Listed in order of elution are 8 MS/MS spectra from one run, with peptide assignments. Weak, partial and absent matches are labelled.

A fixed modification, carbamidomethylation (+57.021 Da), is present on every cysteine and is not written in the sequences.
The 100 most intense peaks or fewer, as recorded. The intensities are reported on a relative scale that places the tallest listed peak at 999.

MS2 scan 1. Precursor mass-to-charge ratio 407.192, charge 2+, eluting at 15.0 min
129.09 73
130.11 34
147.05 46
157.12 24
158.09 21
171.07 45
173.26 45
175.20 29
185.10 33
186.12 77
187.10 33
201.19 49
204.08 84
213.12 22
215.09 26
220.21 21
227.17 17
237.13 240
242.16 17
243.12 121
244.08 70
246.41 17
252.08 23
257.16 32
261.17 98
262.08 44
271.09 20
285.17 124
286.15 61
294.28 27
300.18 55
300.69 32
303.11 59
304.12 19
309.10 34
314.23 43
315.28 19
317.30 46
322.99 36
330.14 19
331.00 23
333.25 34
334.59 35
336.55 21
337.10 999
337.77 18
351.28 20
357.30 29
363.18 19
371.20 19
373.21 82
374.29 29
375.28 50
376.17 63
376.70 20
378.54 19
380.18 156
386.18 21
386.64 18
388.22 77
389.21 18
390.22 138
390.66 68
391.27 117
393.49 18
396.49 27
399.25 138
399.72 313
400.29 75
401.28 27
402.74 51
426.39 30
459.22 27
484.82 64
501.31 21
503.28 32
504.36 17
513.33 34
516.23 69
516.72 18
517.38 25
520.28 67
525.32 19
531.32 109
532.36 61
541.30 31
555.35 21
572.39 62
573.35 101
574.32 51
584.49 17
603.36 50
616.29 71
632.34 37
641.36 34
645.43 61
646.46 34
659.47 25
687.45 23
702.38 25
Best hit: no confident match

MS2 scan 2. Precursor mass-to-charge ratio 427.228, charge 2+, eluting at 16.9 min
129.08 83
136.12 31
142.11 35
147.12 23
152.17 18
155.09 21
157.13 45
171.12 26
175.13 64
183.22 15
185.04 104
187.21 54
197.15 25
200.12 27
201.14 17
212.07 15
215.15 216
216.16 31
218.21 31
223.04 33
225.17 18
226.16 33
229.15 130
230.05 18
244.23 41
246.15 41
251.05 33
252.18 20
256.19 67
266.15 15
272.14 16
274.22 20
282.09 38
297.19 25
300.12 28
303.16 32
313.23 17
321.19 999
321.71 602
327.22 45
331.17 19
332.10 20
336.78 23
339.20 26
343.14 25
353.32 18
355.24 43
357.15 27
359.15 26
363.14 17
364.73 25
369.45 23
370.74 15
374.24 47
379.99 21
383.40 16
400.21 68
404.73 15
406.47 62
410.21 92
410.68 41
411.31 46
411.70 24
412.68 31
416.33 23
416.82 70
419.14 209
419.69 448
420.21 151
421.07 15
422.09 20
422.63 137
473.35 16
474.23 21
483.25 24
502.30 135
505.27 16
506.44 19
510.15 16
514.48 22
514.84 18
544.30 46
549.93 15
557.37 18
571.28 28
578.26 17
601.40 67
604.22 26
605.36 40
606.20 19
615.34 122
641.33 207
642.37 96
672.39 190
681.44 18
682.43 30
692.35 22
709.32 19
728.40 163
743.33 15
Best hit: QPLDPQR [55%]; alternatively something else [45%]
Fragment assignments: b3-18 = 321.19; y3 = 400.21; y1 = 175.13; y1-18 = 157.13; b2 = 226.16; y2 = 303.16; b3 = 339.20

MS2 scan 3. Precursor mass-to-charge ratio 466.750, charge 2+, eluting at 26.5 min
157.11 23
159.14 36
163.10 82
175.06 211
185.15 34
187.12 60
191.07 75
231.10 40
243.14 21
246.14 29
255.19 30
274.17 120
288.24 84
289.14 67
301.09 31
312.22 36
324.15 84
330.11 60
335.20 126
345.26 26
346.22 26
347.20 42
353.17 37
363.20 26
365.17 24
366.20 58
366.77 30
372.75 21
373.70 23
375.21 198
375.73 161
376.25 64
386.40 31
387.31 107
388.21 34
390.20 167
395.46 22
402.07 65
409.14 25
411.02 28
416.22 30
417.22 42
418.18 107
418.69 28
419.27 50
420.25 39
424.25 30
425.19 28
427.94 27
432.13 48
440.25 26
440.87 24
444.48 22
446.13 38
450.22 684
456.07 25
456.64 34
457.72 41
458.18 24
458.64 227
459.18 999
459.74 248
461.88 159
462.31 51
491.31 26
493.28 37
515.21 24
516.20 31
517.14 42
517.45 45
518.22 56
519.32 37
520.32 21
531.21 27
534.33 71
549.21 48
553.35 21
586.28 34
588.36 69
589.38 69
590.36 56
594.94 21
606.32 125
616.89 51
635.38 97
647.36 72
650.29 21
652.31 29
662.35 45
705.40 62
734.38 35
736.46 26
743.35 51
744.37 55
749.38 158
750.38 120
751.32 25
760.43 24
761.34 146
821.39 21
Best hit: unidentified

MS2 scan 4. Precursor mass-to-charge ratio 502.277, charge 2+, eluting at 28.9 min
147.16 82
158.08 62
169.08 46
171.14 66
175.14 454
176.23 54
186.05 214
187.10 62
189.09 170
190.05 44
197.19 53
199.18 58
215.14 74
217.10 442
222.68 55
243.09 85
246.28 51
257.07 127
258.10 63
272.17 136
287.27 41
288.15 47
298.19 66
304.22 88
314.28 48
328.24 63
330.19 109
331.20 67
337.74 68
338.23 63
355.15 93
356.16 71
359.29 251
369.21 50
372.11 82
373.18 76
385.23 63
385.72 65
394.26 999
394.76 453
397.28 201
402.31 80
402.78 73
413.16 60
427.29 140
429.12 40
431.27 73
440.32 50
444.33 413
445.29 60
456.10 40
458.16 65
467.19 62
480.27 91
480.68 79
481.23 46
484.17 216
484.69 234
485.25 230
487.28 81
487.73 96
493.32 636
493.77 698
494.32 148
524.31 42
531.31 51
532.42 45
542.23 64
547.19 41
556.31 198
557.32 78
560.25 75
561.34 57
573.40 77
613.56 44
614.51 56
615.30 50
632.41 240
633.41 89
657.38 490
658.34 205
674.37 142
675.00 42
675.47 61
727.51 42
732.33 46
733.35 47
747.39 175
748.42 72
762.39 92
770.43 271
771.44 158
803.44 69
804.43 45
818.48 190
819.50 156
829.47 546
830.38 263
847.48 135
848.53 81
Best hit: SEITELRR [90%]
Share of listed intensity explained: 41%
Fragment assignments: y6(2+) = 394.26; parent-18(2+) = 493.77; b7 = 829.47; y1 = 175.14; b2 = 217.10; y3 = 444.33; y6-17 = 770.43; b7+i = 830.38; y4-17 = 556.31; a2 = 189.09; y6-17+i = 771.44; y5 = 674.37; y3-17 = 427.29; b3 = 330.19; y4-17+i = 557.32; y4 = 573.40; b5 = 560.25; b4 = 431.27; b5-18 = 542.23; y1-17 = 158.08; b4-18 = 413.16; y3+i = 445.29; b2-18 = 199.18

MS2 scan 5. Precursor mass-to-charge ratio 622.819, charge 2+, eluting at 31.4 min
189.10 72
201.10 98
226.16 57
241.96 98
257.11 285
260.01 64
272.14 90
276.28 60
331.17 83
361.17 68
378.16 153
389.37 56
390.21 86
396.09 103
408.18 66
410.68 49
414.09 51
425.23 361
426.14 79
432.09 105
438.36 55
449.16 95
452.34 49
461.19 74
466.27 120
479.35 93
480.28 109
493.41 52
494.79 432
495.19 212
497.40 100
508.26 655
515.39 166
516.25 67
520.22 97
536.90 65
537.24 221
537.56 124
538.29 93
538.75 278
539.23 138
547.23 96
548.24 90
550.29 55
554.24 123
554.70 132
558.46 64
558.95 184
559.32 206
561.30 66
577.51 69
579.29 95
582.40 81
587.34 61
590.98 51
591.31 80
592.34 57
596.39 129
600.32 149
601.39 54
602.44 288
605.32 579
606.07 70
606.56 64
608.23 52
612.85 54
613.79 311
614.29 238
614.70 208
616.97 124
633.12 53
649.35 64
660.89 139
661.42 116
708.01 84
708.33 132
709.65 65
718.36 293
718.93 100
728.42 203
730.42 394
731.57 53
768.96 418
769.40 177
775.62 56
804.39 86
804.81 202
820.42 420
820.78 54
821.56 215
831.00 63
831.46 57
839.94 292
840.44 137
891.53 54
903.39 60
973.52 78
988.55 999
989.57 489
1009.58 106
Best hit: GAQPAPDAPPAPR [95%]
Share of listed intensity explained: 29%
Fragment assignments: y10 = 988.55; y10+i = 989.57; y10(2+) = 494.79; y8 = 820.42; b5 = 425.23; parent-18(2+) = 613.79; b3 = 257.11; y5 = 537.24; y11(2+) = 558.95; b8 = 708.33; y2 = 272.14; y6-17 = 591.31; b5+i = 426.14; b11 = 973.52; b5-17 = 408.18; y9 = 891.53; y8(2+) = 410.68

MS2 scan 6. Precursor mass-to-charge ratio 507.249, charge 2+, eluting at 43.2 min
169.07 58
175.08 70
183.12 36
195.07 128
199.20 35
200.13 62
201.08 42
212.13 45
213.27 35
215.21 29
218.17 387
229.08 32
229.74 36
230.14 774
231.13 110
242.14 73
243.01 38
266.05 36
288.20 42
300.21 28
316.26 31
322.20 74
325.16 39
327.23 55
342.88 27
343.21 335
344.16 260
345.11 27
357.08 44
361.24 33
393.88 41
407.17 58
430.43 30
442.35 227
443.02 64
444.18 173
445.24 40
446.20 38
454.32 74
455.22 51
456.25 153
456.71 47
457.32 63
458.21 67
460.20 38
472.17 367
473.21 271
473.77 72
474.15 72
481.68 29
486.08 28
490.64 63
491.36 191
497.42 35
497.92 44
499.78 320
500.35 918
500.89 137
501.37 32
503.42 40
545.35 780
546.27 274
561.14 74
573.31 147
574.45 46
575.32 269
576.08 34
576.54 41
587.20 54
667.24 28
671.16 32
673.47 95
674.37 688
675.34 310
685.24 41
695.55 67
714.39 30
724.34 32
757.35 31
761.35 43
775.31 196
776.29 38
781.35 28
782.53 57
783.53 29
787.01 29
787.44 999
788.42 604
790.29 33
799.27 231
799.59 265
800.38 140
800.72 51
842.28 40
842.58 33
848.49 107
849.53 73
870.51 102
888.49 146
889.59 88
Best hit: no peptide assigned

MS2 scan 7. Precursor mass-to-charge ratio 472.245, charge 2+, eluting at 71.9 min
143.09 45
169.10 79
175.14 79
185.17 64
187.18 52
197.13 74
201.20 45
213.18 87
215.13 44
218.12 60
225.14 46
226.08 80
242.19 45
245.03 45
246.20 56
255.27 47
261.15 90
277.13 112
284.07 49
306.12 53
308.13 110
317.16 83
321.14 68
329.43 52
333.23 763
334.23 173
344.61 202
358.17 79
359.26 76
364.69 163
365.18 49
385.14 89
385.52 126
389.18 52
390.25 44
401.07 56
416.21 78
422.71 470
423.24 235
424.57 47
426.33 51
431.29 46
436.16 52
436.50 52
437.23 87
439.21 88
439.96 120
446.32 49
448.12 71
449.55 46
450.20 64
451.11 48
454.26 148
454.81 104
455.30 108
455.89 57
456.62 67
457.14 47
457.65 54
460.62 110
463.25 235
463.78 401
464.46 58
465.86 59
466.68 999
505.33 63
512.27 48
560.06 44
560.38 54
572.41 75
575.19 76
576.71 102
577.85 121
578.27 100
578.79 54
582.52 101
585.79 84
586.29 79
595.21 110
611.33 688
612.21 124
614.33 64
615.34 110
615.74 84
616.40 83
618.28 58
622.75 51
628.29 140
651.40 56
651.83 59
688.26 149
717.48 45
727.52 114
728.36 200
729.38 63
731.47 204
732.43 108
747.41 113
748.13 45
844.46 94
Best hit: VPELGDWK [85%]; alternatively something else [15%]
Share of listed intensity explained: 27%
Fragment assignments: y2 = 333.23; b6 = 611.33; y7(2+) = 422.71; parent-18(2+) = 463.25; b6+i = 612.21; y6 = 747.41; b3-18 = 308.13; y7 = 844.46; b4 = 439.21; a2 = 169.10; b2 = 197.13; y3 = 448.12; y4 = 505.33; y5 = 618.28

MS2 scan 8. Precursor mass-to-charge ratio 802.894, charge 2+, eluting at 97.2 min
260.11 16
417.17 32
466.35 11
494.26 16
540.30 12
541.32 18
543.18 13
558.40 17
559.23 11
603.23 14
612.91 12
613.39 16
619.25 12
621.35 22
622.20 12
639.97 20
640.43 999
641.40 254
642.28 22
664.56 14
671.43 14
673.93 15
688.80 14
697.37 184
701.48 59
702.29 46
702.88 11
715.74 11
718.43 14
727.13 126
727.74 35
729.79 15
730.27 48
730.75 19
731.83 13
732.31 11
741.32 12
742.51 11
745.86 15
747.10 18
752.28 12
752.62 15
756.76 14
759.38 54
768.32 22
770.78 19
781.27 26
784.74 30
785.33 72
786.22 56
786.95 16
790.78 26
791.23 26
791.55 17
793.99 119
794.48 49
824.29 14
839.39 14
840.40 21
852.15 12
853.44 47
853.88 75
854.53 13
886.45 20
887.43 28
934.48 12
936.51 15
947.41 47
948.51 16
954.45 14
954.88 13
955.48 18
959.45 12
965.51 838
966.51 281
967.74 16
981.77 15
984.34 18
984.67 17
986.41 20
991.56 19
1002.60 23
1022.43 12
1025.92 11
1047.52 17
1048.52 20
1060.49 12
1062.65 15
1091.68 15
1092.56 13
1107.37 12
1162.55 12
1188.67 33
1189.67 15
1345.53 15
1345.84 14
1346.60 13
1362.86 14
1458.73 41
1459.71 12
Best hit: GHTPEVCAIPPWIQ [90%]
Share of listed intensity explained: 56%
Fragment assignments: y5 = 640.43; b9 = 965.51; b9+i = 966.51; y5+i = 641.40; parent-18(2+) = 793.99; b9-18 = 947.41; b13 = 1458.73; b7 = 781.27; b6 = 621.35; b9-18+i = 948.51; b13+i = 1459.71

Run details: The sample was prepared from Prymnesium parvum. Bottom-up label-free proteomics of the haptophyte alga Prymnesium parvum strain 12B1, aimed at finding tryptic peptides that confirm expression of the putative giant PKZILLA polyketide synthase proteins. One cell pellet was digested and injected three times as technical replicates. Sample details: strain: 12B1; material: lyophilized cell pellet; extract: tryptic peptides (urea/SDS lysate). Digestion protease: trypsin. The peptide ions were fragmented by CID; the mass spectrometer was Orbitrap Fusion. Fragment tolerance: 0.5 m/z.